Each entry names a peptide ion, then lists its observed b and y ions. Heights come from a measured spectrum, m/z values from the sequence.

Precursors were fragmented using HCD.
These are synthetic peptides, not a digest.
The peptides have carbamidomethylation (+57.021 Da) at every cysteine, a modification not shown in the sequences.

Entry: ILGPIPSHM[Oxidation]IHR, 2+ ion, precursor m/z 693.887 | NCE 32
175.119=20.7 <y1>
227.175=10.1 <b2>
284.197=7.5 <b3>
312.178=8.0 <y2>
381.250=17.9 <b4>
398.698=3.4 <y6^2>
425.262=4.0 <y3>
447.224=76.8 <y7^2>
494.334=4.1 <b5>
552.293=6.7 <y9^2>
572.297=6.1 <y4>
580.803=37.1 <y10^2>
637.345=14.7 <y11^2>
796.388=7.7 <y6>
893.441=100.0 <y7>
962.513=3.5 <b9>
1103.578=6.5 <y9>
1160.599=18.5 <y10>

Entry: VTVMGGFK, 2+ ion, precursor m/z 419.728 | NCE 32
147.113=20.6 <y1>
201.123=48.3 <b2>
270.136=0.7 <y5^2>
294.181=24.2 <y2>
300.192=0.7 <b3>
319.670=0.6 <y6^2>
351.203=19.9 <y3>
408.224=76.8 <y4>
539.265=100.0 <y5>
638.333=97.6 <y6>
739.381=76.9 <y7>

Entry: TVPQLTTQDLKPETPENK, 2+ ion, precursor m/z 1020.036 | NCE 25
147.113=0.5 <y1>
201.123=0.9 <b2>
261.156=1.7 <y2>
426.235=0.5 <b4>
487.251=4.6 <y4>
539.319=0.8 <b5>
588.299=2.0 <y5>
640.366=0.5 <b6>
750.881=0.8 <y13^2>
807.423=1.1 <y14^2>
814.394=11.2 <y7>
869.473=0.8 <b8>
919.978=100.0 <y16^2>
942.489=1.7 <y8>
969.513=1.1 <y17^2>
984.500=1.4 <b9>
1055.573=3.3 <y9>
1097.584=1.2 <b10>
1170.600=1.7 <y10>
1225.679=2.4 <b11>
1298.659=1.2 <y11>
1399.706=2.4 <y12>
1451.774=0.8 <b13>
1500.754=4.3 <y13>
1552.822=1.7 <b14>
1613.838=2.1 <y14>
1778.917=0.7 <b16>
1838.949=1.1 <y16>

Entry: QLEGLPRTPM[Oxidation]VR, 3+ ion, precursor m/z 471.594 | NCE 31
175.119=35.0 <y1>
242.150=81.8 <b2>
274.187=2.7 <y2>
371.193=83.3 <b3>
388.216=4.3 <y6^2>
436.742=99.0 <y7^2>
493.284=19.5 <y8^2>
518.276=10.0 <y4>
521.795=92.5 <y9^2>
586.316=100.0 <y10^2>
642.858=13.6 <y11^2>

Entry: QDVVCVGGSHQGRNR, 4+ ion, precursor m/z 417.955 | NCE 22
175.119=0.6 <y1>
244.093=1.6 <b2>
304.490=1.6 <y8^3>
315.675=0.5 <y5^2>
323.497=10.8 <y9^3>
343.161=2.5 <b3>
356.520=5.7 <y10^3>
384.205=1.5 <y6^2>
409.863=21.4 <y11^3>
427.721=3.2 <y7^2>
442.230=5.8 <b4>
442.886=11.1 <y12^3>
456.231=16.2 <y8^2>
475.909=2.8 <y13^3>
484.742=100.0 <y9^2>
514.251=2.5 <y14^3>
520.235=1.7 <b10^2>
602.260=7.8 <b5>
614.292=12.8 <y11^2>
663.826=2.8 <y12^2>

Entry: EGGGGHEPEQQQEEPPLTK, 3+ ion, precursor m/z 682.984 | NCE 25
147.113=5.4 <y1>
187.071=2.2 <b2>
248.160=11.6 <y2>
278.179=5.3 <y5^2>
361.245=1.0 <y3>
407.221=1.0 <y7^2>
425.670=3.6 <b9^2>
458.297=9.2 <y4>
471.251=7.3 <y8^2>
489.699=10.8 <b10^2>
495.195=4.0 <b6>
535.280=8.5 <y9^2>
553.729=22.9 <b11^2>
555.350=100.0 <y5>
599.309=4.8 <y10^2>
617.758=17.2 <b12^2>
624.237=12.1 <b7>
682.279=13.8 <b13^2>
684.393=36.9 <y6>
712.357=8.0 <y12^2>
721.290=2.9 <b8>
746.800=10.3 <b14^2>
813.435=66.2 <y7>
843.853=1.0 <b16^2>
850.333=14.8 <b9>
873.918=1.1 <y15^2>
900.395=1.9 <b17^2>
930.940=8.5 <y17^2>
941.494=41.7 <y8>
950.919=3.4 <b18^2>
959.451=4.6 <y18^2>
978.391=23.3 <b10>
1069.552=12.8 <y9>
1106.450=11.6 <b11>
1234.508=1.9 <b12>
1492.594=1.1 <b14>

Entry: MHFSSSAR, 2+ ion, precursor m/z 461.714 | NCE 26
175.119=10.7 <y1>
269.107=63.3 <b2>
396.193=61.6 <y7^2>
416.175=14.6 <b3>
420.220=2.6 <y4>
507.252=28.8 <y5>
654.321=100.0 <y6>
791.379=12.5 <y7>

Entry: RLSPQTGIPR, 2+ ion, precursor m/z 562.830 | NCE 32
175.119=36.0 <y1>
270.192=9.4 <b2>
272.166=41.0 <y5^2>
272.172=41.0 <y2>
291.672=3.1 <b5^2>
342.195=4.3 <b6^2>
357.224=12.1 <b3>
370.706=3.1 <b7^2>
384.722=12.8 <y7^2>
428.238=5.3 <y8^2>
442.277=9.0 <y4>
475.775=2.1 <b9^2>
543.325=12.4 <y5>
582.336=9.7 <b5>
671.383=2.3 <y6>
683.383=7.5 <b6>
740.405=41.5 <b7>
768.436=35.6 <y7>
853.489=100.0 <b8>
855.468=36.9 <y8>
950.542=13.0 <b9>
968.552=61.1 <y9>

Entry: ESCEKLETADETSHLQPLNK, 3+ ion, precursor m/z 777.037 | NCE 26
147.113=20.3 <y1>
217.082=3.3 <b2>
261.156=39.8 <y2>
374.240=2.7 <y3>
377.113=4.0 <b3>
425.251=18.2 <y7^2>
468.767=10.8 <y8^2>
471.293=100.0 <y4>
506.155=5.2 <b4>
519.291=15.4 <y9^2>
583.812=31.5 <y10^2>
599.351=20.8 <y5>
634.250=4.8 <b5>
641.325=4.4 <y11^2>
712.435=22.4 <y6>
727.368=17.8 <y13^2>
747.334=13.5 <b6>
791.889=28.1 <y14^2>
809.339=28.6 <b14^2>
848.431=47.8 <y15^2>
849.494=18.2 <y7>
865.881=31.3 <b15^2>
876.377=12.1 <b7>
912.479=21.6 <y16^2>
929.910=96.8 <b16^2>
936.526=10.7 <y8>
977.000=13.5 <y17^2>
1034.978=17.2 <b18^2>
1037.574=4.8 <y9>
1048.462=9.9 <b9>
1057.015=5.9 <y18^2>
1092.000=28.6 <b19^2>
1163.489=14.5 <b10>

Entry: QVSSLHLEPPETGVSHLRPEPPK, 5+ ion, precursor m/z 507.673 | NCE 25
147.113=23.0 <y1>
171.113=11.5 <y3^2>
228.134=8.1 <b2>
341.218=18.6 <y3>
387.224=7.5 <y10^3>
406.231=9.9 <y11^3>
439.914=16.7 <y12^3>
447.738=11.1 <b8^2>
496.264=33.8 <b9^2>
515.279=26.8 <y14^3>
515.282=26.8 <b5>
530.799=46.2 <y9^2>
544.790=16.0 <b10^2>
547.630=100.0 <y15^3>
608.844=56.1 <y11^2>
652.341=34.1 <b6>
659.367=78.1 <y12^2>
723.889=21.9 <y13^2>
764.397=11.2 <b21^3>
772.415=26.7 <y14^2>

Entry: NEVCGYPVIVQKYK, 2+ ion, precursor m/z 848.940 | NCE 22
244.093=47.6 <b2>
310.176=8.9 <y2>
343.161=46.0 <b3>
438.271=6.7 <y3>
503.192=14.1 <b4>
566.330=15.1 <y4>
665.398=16.2 <y5>
677.863=23.1 <y11^2>
723.277=32.2 <b6>
727.397=58.3 <y12^2>
778.482=9.2 <y6>
791.919=8.7 <y13^2>
919.398=6.2 <b8>
974.603=100.0 <y8>
1032.482=6.3 <b9>
1194.688=33.2 <y10>
1354.719=49.9 <y11>
1387.704=5.4 <b12>
1453.787=12.7 <y12>

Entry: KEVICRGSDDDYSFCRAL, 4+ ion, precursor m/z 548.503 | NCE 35
132.102=14.3 <y1>
203.139=2.0 <y2>
258.145=3.5 <b2>
260.139=2.7 <y4^2>
333.673=11.3 <y5^2>
357.213=6.6 <b3>
359.240=12.7 <y3>
465.745=2.3 <b8^2>
519.271=83.2 <y4>
523.258=9.9 <b9^2>
580.772=19.4 <b10^2>
638.285=100.0 <b11^2>
666.339=65.7 <y5>
719.817=9.4 <b12^2>
753.371=53.9 <y6>
763.333=7.4 <b13^2>
916.435=2.4 <y7>

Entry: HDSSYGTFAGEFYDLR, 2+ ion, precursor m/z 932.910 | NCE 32
175.119=15.8 <y1>
253.093=89.7 <b2>
288.203=100.0 <y2>
340.125=12.7 <b3>
403.230=4.1 <y3>
427.157=8.7 <b4>
566.293=3.7 <y4>
590.221=6.0 <b5>
647.242=5.2 <b6>
713.362=10.8 <y5>
748.290=4.9 <b7>
842.404=2.0 <y6>
864.381=1.0 <y15^2>
895.358=3.9 <b8>
899.426=16.0 <y7>
966.395=4.9 <b9>
970.463=16.8 <y8>
1023.417=1.3 <b10>
1117.531=15.3 <y9>
1152.459=3.9 <b11>
1218.579=8.7 <y10>
1275.600=26.9 <y11>
1299.528=1.8 <b12>
1438.664=10.9 <y12>
1525.696=10.3 <y13>
1577.618=5.1 <b14>
1612.728=24.1 <y14>
1727.755=14.1 <y15>